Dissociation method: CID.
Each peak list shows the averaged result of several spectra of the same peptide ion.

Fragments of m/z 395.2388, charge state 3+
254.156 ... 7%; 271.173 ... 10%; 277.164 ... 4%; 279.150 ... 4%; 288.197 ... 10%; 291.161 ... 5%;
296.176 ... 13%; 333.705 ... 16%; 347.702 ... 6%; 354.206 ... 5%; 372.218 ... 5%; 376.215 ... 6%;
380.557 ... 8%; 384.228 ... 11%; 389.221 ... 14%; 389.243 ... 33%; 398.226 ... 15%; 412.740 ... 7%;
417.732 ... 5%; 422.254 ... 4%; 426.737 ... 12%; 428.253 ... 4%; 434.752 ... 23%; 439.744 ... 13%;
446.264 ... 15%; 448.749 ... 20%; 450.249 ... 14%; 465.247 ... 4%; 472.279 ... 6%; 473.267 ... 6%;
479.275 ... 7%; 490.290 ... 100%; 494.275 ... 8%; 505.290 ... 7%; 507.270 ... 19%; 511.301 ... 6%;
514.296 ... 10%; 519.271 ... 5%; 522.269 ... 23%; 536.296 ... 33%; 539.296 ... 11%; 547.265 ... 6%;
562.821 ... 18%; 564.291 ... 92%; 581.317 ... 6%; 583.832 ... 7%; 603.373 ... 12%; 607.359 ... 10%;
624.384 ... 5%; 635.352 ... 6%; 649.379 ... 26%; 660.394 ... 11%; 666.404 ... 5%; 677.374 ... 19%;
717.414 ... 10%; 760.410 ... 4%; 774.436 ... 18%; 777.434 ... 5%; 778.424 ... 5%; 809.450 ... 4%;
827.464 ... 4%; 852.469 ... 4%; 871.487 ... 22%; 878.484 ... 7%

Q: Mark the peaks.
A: {"y2": 288.20, "y3": 389.24, "y4": 490.29, "y5": 603.37, "y6": 660.39, "y7": 717.41, "y8": 774.44, "y9": 871.49, "y10^2": 514.30, "b6": 581.32, "b6^2": 291.16, "b7^2": 347.70, "b8^2": 398.23, "b9^2": 448.75, "b10^2": 505.29, "y2-NH3": 271.17, "y3-NH3": 372.22, "y4-H2O": 472.28, "y4-NH3": 473.27, "b2-NH3": 296.18, "b4-NH3": 450.25, "b5-NH3": 507.27, "b6-NH3": 564.29, "b7-NH3": 677.37, "b8-H2O": 777.43, "b8-NH3": 778.42, "b8-H2O^2": 389.22, "b9-H2O": 878.48, "b9-H2O^2": 439.74, "internal RP": 254.16}

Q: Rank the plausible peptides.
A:
#1 RRPGGGITTLR (prob. 0.99)

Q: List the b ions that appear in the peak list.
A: b6, b7, b8, b9 and b10.

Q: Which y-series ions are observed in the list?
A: y2, y3, y4, y5, y6, y7, y8, y9 and y10.

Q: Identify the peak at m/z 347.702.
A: Peak at m/z 347.702, assigned b7^2: the first 7 residues (RRPGGGI), charge 2+.